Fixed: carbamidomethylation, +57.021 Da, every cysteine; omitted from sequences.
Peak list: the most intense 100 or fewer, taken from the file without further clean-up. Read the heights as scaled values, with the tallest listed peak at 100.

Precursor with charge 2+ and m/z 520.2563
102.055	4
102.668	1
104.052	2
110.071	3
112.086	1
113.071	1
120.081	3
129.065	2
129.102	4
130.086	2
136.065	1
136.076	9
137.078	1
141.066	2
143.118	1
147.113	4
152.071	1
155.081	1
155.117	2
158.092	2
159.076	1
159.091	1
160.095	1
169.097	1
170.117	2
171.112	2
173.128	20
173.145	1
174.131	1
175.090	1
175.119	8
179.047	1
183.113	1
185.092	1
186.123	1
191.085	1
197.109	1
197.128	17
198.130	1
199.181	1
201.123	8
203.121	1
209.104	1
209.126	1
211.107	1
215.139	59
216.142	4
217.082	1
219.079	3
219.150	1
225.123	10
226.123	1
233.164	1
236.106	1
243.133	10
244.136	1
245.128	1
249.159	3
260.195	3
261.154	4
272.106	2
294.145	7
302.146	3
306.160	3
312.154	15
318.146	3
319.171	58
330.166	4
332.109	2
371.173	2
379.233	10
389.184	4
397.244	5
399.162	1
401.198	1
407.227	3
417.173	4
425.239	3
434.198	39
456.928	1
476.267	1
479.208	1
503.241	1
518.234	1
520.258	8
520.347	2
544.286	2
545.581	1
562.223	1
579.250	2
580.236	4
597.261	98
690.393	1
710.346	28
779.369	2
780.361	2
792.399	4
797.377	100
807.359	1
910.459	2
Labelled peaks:
ion	m/z
y1 +R	175.119
y3 +GS	319.171
y4 +D	434.198
y5 +Y	597.261
y6 +L	710.346
y7 +S	797.377
y8 +L	910.459
b2 +EL	243.133
b3 +S	330.166
y1-NH3	158.092
y3-NH3	302.146
y4-NH3	417.173
y5-H2O	579.250
y5-NH3	580.236
y7-H2O	779.369
b2-H2O	225.123
b3-H2O	312.154
b4-H2O	425.239
a1	102.055
a2	215.139
precursor++	520.258
internal LS-CO	173.128
internal LS-H2O	183.113
internal LS	201.123
R-NH3 immonium	112.086
Y immonium	136.076
Y immonium isotope	137.078
internal LS-CO isotope	174.131
a2 isotope	216.142
b2 isotope	244.136
Peptide: ELSLYDGSR
How sure: 0.99
Chemical formula: C44H70N12O17
Bond coverage: 7 of 8
Neutral mass: 1038.498 Da
Residues whose order the peaks leave open: G7-S8

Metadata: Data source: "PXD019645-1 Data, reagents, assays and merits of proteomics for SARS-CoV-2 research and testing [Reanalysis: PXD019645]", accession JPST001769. Cell line proteomes, likely fractionated for deep coverage and in part stable isotope labelled; LC-MS/MS on Orbitrap Fusion Lumos; reprocessed with MaxQuant. Digestion enzyme: trypsin. Acquired on Orbitrap Fusion Lumos.